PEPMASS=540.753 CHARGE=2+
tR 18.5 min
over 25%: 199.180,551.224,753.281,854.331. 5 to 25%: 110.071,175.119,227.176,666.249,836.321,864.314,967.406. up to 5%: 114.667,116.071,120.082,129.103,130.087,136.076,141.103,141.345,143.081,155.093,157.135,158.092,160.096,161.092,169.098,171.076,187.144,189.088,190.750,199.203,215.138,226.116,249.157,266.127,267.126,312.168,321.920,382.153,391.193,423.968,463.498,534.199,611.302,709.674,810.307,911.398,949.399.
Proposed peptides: {"LLTSDC[Carbamidomethyl]SER": "almost certain, 99%"}
Calculated mass: 1079.4917 Da
Protein: IgGFc-binding protein (FCGBP, Q9Y6R7)
Protein positions: 5189-5197
Precursor neutral mass: 1079.491 Da
Annotation:
| m/z | ion |
|---|---|
| 175.119 | y1 |
| 391.193 | y3 |
| 551.224 | y4 |
| 666.249 | y5 |
| 753.281 | y6 |
| 854.331 | y7 |
| 967.406 | y8 |
| 227.176 | b2 |
| 158.092 | y1-NH3 |
| 534.199 | y4-NH3 |
| 836.321 | y7-H2O |
| 949.399 | y8-H2O |
| 199.180 | a2 |
| 161.092 | TS-CO internal |
| 171.076 | TS-H2O internal |
| 187.144 | LT-CO internal |
| 189.088 | TS internal |
| 215.138 | LT internal |

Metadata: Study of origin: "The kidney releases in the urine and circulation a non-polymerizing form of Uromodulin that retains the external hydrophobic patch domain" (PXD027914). Species of origin: Homo sapiens. The sample: material: urine; method: Orbitrap Exploris 480, FAIMS 3 compensation voltages, 180 min gradient. Digestion: trypsin. Fragmented by HCD.